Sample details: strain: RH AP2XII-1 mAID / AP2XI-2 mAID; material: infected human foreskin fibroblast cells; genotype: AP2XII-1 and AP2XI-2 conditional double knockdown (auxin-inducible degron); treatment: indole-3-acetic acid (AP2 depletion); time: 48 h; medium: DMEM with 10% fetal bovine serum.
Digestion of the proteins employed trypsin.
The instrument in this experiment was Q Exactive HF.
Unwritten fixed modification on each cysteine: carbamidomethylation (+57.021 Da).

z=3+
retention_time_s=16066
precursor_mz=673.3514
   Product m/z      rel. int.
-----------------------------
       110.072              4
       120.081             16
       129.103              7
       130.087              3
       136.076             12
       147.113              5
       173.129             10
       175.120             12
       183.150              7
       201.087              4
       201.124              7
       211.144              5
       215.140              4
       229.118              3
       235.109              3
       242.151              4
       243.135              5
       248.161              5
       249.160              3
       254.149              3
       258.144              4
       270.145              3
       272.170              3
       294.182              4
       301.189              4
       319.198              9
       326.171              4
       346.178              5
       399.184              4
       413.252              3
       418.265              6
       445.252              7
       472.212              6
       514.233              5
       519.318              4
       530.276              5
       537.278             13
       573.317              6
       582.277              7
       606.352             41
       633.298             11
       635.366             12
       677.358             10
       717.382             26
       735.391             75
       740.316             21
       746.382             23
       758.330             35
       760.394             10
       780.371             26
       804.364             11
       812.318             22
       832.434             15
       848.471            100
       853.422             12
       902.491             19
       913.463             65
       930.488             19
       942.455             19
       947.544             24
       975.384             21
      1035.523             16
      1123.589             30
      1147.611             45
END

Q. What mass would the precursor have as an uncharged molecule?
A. From (m/z − 1.00728) × 3 we get 2017.032 Da.

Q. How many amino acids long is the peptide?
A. 19 amino acid residues.

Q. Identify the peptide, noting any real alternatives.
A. SLNDEQALAEVLESTVATK, 99%

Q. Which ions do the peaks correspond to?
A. 147.113 y1 +K, 248.161 y2 +T, 319.198 y3 +A, 418.265 y4 +V, 519.318 y5 +T, 606.352 y6 +S, 735.391 y7 +E, 848.471 y8 +L, 947.544 y9 +V, 1147.611 y11 +AE, 201.124 b2 +SL, 758.330 b7, 942.455 b9 +LA, 129.103 y1-18, 130.087 y1-17, 301.189 y3-18, 717.382 y7-18, 530.276 y10-17^2, 740.316 b7-18, 173.129 a2, 201.087 internal AE, 215.140 internal LE-28, 229.118 internal EV, 243.135 internal LE

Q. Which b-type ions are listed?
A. b2, b7 and b9.